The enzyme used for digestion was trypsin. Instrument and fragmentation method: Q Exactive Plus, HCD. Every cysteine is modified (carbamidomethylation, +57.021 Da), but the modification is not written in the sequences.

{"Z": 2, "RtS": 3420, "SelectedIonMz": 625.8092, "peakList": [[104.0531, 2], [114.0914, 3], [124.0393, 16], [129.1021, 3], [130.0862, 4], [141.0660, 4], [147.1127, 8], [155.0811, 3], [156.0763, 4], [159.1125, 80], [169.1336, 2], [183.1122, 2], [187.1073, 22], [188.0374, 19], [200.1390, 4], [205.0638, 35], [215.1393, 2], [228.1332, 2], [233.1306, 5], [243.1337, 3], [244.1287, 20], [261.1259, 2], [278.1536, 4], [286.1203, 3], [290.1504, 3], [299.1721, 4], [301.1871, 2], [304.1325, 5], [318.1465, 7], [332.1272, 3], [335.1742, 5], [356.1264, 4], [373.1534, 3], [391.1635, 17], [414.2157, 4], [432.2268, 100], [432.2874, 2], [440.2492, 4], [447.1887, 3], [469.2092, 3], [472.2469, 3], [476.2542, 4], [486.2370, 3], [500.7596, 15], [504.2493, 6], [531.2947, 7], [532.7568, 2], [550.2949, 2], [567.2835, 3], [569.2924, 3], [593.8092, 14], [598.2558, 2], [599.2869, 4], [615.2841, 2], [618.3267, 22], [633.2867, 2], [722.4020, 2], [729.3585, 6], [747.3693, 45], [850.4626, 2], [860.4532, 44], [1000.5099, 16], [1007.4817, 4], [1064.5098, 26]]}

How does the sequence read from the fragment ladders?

The precursor's neutral mass is 1249.604 Da, given m/z 625.8092 and charge 2+.

The y series goes from the C-terminus, and its starting value is water plus a proton (19.018):
y1 147.1127: +128.0949 = K
y2 278.1536: +131.0409 = M
y3 335.1742: +57.0206 = G
y4 432.2268: +97.0526 = P
y5 531.2947: +99.0679 = V
y6 618.3267: +87.0320 = S
y7 747.3693: +129.0426 = E
y8 860.4532: +113.0839 = L/I
y9 1007.4817: +147.0285 = M(+15.99)
y10 1064.5098: +57.0281 = G
End of the y ladder to MH+: 186.10 = a gap, perhaps S + V

b ions: N-terminus first, starting mass one proton (1.007):
b2 187.1073: +186.1000 = a gap, perhaps S + V
b3 244.1287: +57.0214 = G
b4 391.1635: +147.0348 = M(+15.99)
b5 504.2493: +113.0858 = L/I
b6 633.2867: +129.0374 = E

Result: <gap 186.1000>GM(+15.99)LESVPGMK, incomplete where a mass is shown. L = Leu or Ile.

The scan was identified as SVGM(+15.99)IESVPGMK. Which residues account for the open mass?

- SV: calculated 186.100, observed 186.1000
Its calculated mass is 1249.605 Da, and the precursor gives 1249.604.

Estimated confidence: very strong
Fragment annotation:
147.1127	y1
278.1536	y2
335.1742	y3
432.2268	y4
531.2947	y5
618.3267	y6
747.3693	y7
860.4532	y8
1007.4817	y9
1064.5098	y10
532.7568	y10 2+
187.1073	b2
244.1287	b3
391.1635	b4
504.2493	b5
633.2867	b6
129.1021	y1-H2O
130.0862	y1-NH3
261.1259	y2-NH3
318.1465	y3-NH3
414.2157	y4-H2O
729.3585	y7-H2O
1000.5099	y10-CH4SO
500.7596	y10-CH4SO 2+
373.1534	b4-H2O
440.2492	b5-CH4SO
486.2370	b5-H2O
569.2924	b6-CH4SO
615.2841	b6-H2O
159.1125	a2
476.2542	a5
593.8092	p-CH4SO 2+
155.0811	internal-PG
205.0638	internal-GM(+15.99)
215.1393	internal-IE-CO
243.1337	internal-IE
286.1203	internal-PGM
304.1325	internal-VGM(+15.99)
447.1887	internal-GM(+15.99)IE
104.0531	immonium M